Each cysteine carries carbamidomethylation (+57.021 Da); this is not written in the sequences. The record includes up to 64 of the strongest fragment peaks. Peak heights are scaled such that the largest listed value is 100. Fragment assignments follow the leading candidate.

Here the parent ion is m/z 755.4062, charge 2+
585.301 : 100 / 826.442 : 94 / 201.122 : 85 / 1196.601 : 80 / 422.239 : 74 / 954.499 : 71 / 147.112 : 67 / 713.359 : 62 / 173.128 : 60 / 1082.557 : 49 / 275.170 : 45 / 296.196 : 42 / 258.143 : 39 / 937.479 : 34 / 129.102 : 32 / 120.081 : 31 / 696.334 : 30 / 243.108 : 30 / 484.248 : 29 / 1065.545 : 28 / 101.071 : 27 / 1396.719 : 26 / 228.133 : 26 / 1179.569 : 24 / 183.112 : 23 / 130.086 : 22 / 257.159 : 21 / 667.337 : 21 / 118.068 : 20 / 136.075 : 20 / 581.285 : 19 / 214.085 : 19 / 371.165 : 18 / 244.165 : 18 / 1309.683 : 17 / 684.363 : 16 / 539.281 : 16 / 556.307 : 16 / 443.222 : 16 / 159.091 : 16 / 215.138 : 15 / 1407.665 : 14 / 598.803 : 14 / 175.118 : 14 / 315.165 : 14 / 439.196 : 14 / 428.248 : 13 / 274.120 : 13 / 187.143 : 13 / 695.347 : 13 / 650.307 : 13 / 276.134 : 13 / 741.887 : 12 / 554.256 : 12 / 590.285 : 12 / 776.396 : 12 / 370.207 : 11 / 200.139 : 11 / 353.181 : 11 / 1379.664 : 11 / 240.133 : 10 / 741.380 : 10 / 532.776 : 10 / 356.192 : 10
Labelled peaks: 147.11 is y1 +K; 275.17 is y2 +Q; 422.24 is y3 +F; 585.30 is y4 +Y; 713.36 is y5 +Q; 826.44 is y6 +L; 954.50 is y7 +Q; 1082.56 is y8 +Q; 1196.60 is y9 +N; 598.80 is y9^2; 1309.68 is y10 +L; 1396.72 is y11 +S; 201.12 is b2 +IS; 428.25 is b4 +LN; 556.31 is b5 +Q; 684.36 is b6 +Q; 129.10 is y1-H2O; 130.09 is y1-NH3; 257.16 is y2-H2O; 258.14 is y2-NH3; 696.33 is y5-NH3; 937.48 is y7-NH3; 1179.57 is y9-NH3; 590.29 is y9-NH3^2; 183.11 is b2-H2O; 296.20 is b3-H2O; 539.28 is b5-NH3; 667.34 is b6-NH3; 173.13 is a2; 200.14 is int LN-CO; 228.13 is int LN; 243.11 is int NQ; 276.13 is int FQ; 315.17 is int SLN; 356.19 is int LNQ; 370.21 is int QQL; 371.17 is int NQQ; 439.20 is int QYF; 443.22 is int SLNQ; 484.25 is int LNQQ; 101.07 is Q immonium; 120.08 is F immonium; 136.08 is Y immonium
Sequences that fit:
1. ISLNQQLQYFQK: 99%
Modified residues: none
Error: -0.6 ppm
Share of listed intensity explained: 83%
Bonds covered: 11 of 11
Order taken from the database: none

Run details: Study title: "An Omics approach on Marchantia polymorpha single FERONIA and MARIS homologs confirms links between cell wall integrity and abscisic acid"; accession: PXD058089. Species of origin: Marchantia polymorpha. Sample conditions: run type: fraction series; material: thallus with rhizoids; pooled conditions: Tak-1, Tak-2, Mpfer-1, Mpmri-1; extract: strong cation exchange fractionation; fraction: SCX fraction 7. Digest: trypsin. Tandem mass spectra were obtained on Q Exactive Plus by means of HCD fragmentation.